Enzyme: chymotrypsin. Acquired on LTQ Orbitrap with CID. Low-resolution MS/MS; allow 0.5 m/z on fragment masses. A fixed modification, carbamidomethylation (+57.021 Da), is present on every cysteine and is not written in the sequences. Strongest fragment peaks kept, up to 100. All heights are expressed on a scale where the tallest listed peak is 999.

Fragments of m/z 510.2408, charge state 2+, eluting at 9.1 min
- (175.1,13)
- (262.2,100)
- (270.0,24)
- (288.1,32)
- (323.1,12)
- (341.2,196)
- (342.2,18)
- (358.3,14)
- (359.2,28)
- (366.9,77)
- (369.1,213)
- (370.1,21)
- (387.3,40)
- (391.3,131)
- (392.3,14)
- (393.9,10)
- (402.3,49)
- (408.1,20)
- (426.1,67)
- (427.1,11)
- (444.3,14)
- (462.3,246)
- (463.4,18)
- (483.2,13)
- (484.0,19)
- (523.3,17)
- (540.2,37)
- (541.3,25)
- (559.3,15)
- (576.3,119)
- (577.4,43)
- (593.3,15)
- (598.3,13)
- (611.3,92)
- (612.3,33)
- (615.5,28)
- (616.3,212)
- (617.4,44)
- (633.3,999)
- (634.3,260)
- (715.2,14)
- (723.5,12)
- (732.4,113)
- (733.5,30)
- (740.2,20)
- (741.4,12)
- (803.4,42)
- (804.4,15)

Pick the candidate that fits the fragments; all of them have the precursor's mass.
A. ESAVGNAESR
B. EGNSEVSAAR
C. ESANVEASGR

A, that is, ESAVGNAESR. Totals of matched b and y ions: 13 for A, 2 for B and 6 for C.

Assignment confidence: very strong, 99%
Peak identities: 262.2 -> y2, 270.0 -> b3-H2O, 288.1 -> b3, 359.2 -> a4, 366.9 -> y7^2, 369.1 -> b4-H2O, 370.1 -> b4-H2O 13C, 387.3 -> b4, 391.3 -> y3, 392.3 -> y3 13C, 402.3 -> y8^2, 462.3 -> y4, 463.4 -> y4 13C, 540.2 -> b6-H2O, 576.3 -> y5, 577.4 -> y5 13C, 611.3 -> b7-H2O, 615.5 -> y6-H2O, 616.3 -> y6-NH3, 617.4 -> y6-NH3 13C, 633.3 -> y6, 634.3 -> y6 13C, 732.4 -> y7, 733.5 -> y7 13C, 803.4 -> y8, 804.4 -> y8 13C